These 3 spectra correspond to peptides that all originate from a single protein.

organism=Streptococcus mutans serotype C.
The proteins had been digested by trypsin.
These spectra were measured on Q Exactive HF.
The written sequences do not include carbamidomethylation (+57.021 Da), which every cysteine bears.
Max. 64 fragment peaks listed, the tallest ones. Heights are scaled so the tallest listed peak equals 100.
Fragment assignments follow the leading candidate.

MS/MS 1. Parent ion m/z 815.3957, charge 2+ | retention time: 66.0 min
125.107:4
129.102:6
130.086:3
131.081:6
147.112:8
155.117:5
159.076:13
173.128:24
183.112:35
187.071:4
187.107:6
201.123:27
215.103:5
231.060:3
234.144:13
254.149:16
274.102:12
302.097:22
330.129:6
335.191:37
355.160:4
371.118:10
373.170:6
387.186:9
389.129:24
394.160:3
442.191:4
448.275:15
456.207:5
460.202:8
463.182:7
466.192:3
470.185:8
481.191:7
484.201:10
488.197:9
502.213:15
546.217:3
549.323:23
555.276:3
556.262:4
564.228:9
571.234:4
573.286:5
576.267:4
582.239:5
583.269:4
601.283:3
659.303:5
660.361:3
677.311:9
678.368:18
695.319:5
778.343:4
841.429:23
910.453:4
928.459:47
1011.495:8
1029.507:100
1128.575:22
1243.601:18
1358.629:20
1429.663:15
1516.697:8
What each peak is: 147.11 -> y1 | 234.14 -> y2 | 335.19 -> y3 | 448.28 -> y4 | 549.32 -> y5 | 678.37 -> y6 | 841.43 -> y7 | 928.46 -> y8 | 1029.51 -> y9 | 1128.58 -> y10 | 1243.60 -> y11 | 1358.63 -> y12 | 1429.66 -> y13 | 1516.70 -> y14 | 201.12 -> b2 | 387.19 -> b4 | 502.21 -> b5 | 601.28 -> b6 | 129.10 -> y1-H2O | 130.09 -> y1-NH3 | 910.45 -> y8-H2O | 1011.50 -> y9-H2O | 183.11 -> b2-H2O | 254.15 -> b3-H2O | 484.20 -> b5-H2O | 583.27 -> b6-H2O | 173.13 -> a2 | 573.29 -> a6 | 131.08 -> int. SA-CO | 159.08 -> int. SA | 187.07 -> int. AD | 187.11 -> int. DV-CO | 215.10 -> int. DV | 231.06 -> int. DD | 274.10 -> int. SAD | 302.10 -> int. ADD | 330.13 -> int. DDV | 389.13 -> int. SADD | 394.16 -> int. YET | 481.19 -> int. TSYE
ID: LSADDVTSYETITSK (confidence 0.99)

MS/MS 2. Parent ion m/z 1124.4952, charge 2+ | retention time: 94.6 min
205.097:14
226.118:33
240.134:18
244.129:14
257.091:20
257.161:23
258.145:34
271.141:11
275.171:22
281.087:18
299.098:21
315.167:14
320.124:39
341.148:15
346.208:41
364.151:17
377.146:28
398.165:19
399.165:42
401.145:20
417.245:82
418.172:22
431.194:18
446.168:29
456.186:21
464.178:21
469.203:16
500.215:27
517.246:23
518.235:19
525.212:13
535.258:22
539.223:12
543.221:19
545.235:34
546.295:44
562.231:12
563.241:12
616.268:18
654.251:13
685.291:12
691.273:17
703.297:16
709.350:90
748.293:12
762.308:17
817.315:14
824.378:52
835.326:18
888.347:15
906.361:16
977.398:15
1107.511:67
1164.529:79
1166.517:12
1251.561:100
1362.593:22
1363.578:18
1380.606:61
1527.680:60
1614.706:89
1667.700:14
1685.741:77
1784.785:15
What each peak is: 275.17 -> y2 | 346.21 -> y3 | 417.25 -> y4 | 709.35 -> y6 | 824.38 -> y7 | 1107.51 -> y9 | 1164.53 -> y10 | 1251.56 -> y11 | 1380.61 -> y12 | 1527.68 -> y13 | 1614.71 -> y14 | 1685.74 -> y15 | 205.10 -> b2 | 320.12 -> b3 | 377.15 -> b4 | 464.18 -> b5 | 563.24 -> b6 | 257.16 -> y2-H2O | 258.15 -> y2-NH3 | 1362.59 -> y12-H2O | 1363.58 -> y12-NH3 | 446.17 -> b5-H2O | 545.24 -> b6-H2O | 616.27 -> b7-H2O | 703.30 -> b8-H2O | 226.12 -> int. GSV-H2O | 244.13 -> int. GSV | 271.14 -> int. AAQ | 315.17 -> int. GSVA | 364.15 -> int. SFE | 399.17 -> int. PWD | 456.19 -> int. GPWD | 562.23 -> int. PWDY | 691.27 -> int. PWDYE | 762.31 -> int. PWDYEA
ID: FGDGSVASFESGPWDYEAAQK (confidence 0.99)

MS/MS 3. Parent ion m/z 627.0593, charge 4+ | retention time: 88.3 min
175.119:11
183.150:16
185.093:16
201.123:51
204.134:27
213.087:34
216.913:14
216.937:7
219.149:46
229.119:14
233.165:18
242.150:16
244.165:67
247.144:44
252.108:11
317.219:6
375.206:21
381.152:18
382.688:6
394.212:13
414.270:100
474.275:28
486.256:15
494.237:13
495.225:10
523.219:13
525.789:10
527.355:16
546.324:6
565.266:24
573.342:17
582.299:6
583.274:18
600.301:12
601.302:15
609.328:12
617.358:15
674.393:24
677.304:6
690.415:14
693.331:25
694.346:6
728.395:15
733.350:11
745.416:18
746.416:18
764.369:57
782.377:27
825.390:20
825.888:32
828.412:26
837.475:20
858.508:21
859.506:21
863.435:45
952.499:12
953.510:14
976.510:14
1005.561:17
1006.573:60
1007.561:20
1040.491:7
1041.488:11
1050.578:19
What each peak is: 244.17 -> y2 | 375.21 -> y3 | 474.28 -> y4 | 573.34 -> y5 | 674.39 -> y6 | 252.11 -> b2 | 381.15 -> b3 | 494.24 -> b4 | 693.33 -> b6 | 764.37 -> b7 | 382.69 -> b7^2+ | 863.44 -> b8 | 825.89 -> b16-H2O^2+
ID: NHELAQAVIQMGSSSDYTVVMPK (confidence 0.99)
Another precursor seems to contribute: KEEVNLDPDFYIPLGK [z=3] - 204.13 -> y2 | 317.22 -> y3 | 414.27 -> y4 | 486.26 -> b4 | 527.36 -> y5 | 600.30 -> b5 | 690.42 -> y6 | 828.41 -> b7 | 1040.49 -> b9

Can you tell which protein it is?
Maltose/maltodextrin ABC transporter, sugar-binding protein MalX (malX, Q8DT28).

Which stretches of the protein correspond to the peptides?
LSADDVTSYETITSK (155-169), FGDGSVASFESGPWDYEAAQK (241-261), NHELAQAVIQMGSSSDYTVVMPK (350-372).

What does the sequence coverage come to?
14% of the protein: 59 of 415 residues.